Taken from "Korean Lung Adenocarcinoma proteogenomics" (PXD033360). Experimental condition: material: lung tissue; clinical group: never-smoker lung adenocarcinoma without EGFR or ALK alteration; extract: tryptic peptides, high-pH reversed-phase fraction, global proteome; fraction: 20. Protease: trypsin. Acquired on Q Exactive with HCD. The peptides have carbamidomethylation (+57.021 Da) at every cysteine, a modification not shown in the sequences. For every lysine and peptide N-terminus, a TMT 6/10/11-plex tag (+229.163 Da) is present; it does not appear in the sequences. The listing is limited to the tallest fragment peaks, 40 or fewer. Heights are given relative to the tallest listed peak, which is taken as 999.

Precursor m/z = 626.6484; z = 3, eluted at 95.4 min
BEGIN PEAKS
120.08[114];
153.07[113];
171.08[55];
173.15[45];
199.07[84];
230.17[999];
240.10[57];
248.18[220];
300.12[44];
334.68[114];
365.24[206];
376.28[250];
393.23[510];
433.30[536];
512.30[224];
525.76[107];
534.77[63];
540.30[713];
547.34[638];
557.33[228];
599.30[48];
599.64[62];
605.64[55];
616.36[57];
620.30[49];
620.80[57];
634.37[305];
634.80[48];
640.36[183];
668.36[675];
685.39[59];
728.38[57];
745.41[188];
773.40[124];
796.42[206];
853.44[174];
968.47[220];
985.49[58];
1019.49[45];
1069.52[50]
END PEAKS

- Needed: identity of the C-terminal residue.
  Lysine, written K.

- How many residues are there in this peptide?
  A total of 12 residues.

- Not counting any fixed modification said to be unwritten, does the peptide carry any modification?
  Modified: yes (oxidation on M7).

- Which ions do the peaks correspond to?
  376.28 → y1
433.30 → y2
547.34 → y3
634.37 → y4
393.23 → b1
540.30 → b2
668.36 → b3
796.42 → b4
853.44 → b5
968.47 → b6
616.36 → y4-H2O
745.41 → y5-H2O
365.24 → a1
512.30 → a2
640.36 → a3
120.08 → imm F
230.17 → cleaved tag

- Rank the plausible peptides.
  1. YFQQGDM[+15.9949]ESNGK (90%)

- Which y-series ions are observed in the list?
  y1, y2, y3 and y4.

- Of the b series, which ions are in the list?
  b1, b2, b3, b4, b5 and b6.

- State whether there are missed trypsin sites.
  No site was missed.

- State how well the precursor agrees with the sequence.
  That is an error of +10.8 ppm, since the calculated m/z is 626.6416.